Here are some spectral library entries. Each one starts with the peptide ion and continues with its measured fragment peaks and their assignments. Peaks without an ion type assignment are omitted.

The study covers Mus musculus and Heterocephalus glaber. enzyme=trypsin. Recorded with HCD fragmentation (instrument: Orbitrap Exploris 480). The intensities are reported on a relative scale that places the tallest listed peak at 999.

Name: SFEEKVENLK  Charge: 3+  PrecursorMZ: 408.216
| 120.081 | 380 | (imm(F)),
| 129.102 | 398 | (y1-H2O),
| 130.086 | 144 | (y1-NH3),
| 147.113 | 178 | (y1),
| 207.113 | 999 | (a2),
| 231.099 | 36 | (internal EE-CO),
| 235.108 | 71 | (b2),
| 241.083 | 25 | (internal EE-H2O),
| 244.093 | 32 | (internal EN),
| 249.123 | 78 | (internal FE-CO),
| 259.095 | 18 | (internal EE),
| 260.197 | 73 | (y2),
| 277.119 | 57 | (internal FE),
| 343.163 | 68 | (internal VEN),
| 357.216 | 82 | (y3-NH3),
| 365.727 | 101 | (y6²⁺),
| 374.240 | 76 | (y3),
| 421.243 | 122 | (y7-H2O²⁺),
| 430.250 | 42 | (y7²⁺),
| 485.273 | 65 | (y4-H2O),
| 485.764 | 457 | (y8-H2O²⁺),
| 494.768 | 109 | (y8²⁺),
| 503.282 | 201 | (y4),
| 568.303 | 61 | (y9²⁺),
| 602.351 | 279 | (y5),
| 713.419 | 20 | (y6-NH3),
| 730.453 | 127 | (y6),
| 859.485 | 67 | (y7),
| 988.533 | 19 | (y8)
Chance of being right: 99%

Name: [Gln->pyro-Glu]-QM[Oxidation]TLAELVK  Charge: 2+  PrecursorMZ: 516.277
| 129.102 | 89 | (y1-H2O),
| 130.086 | 158 | (y1-NH3),
| 147.113 | 328 | (y1),
| 187.144 | 96 | (internal TL-CO),
| 195.077 | 224 | (b2-CH4SO),
| 197.129 | 25 | (internal TL-H2O),
| 201.087 | 102 | (internal AE),
| 215.140 | 51 | (internal TL),
| 228.170 | 25 | (y2-H2O),
| 231.082 | 34 | (a2),
| 243.134 | 58 | (internal EL),
| 246.182 | 273 | (y2),
| 259.075 | 482 | (b2),
| 286.178 | 41 | (internal TLA),
| 296.124 | 59 | (b3-CH4SO),
| 314.172 | 323 | (internal LAE),
| 332.129 | 49 | (a3),
| 342.113 | 257 | (b3-H2O),
| 359.266 | 219 | (y3),
| 360.123 | 594 | (b3),
| 413.239 | 61 | (internal AELV),
| 415.220 | 70 | (internal TLAE),
| 427.258 | 42 | (internal LAEL),
| 445.213 | 91 | (a4),
| 451.754 | 31 | (y8-H2O²⁺),
| 455.194 | 110 | (b4-H2O),
| 470.294 | 74 | (y4-H2O),
| 473.206 | 139 | (b4),
| 488.308 | 284 | (y4),
| 526.236 | 33 | (b5-H2O),
| 541.333 | 23 | (y5-H2O),
| 544.242 | 79 | (b5),
| 559.345 | 999 | (y5),
| 655.278 | 27 | (b6-H2O),
| 672.430 | 342 | (y6),
| 673.289 | 35 | (b6),
| 755.466 | 46 | (y7-H2O),
| 773.478 | 337 | (y7)
Chance of being right: 99%

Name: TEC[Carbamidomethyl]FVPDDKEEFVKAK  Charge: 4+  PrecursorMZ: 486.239
| 120.081 | 367 | (imm(F)),
| 129.102 | 597 | (y1-H2O),
| 133.043 | 259 | (imm(C(cam))),
| 147.113 | 156 | (y1),
| 203.103 | 343 | (a2),
| 218.150 | 219 | (y2),
| 231.099 | 322 | (b2),
| 280.111 | 555 | (internal C[Carbamidomethyl]F-CO),
| 308.109 | 172 | (internal C[Carbamidomethyl]F),
| 346.244 | 237 | (y3),
| 391.130 | 473 | (b3),
| 435.900 | 111 | (y11³⁺),
| 445.317 | 193 | (y4),
| 538.198 | 148 | (b4),
| 547.299 | 202 | (y9²⁺),
| 604.813 | 423 | (y10²⁺),
| 653.337 | 999 | (y11²⁺),
| 850.472 | 259 | (y7),
| 978.579 | 136 | (y8)
Chance of being right: 99%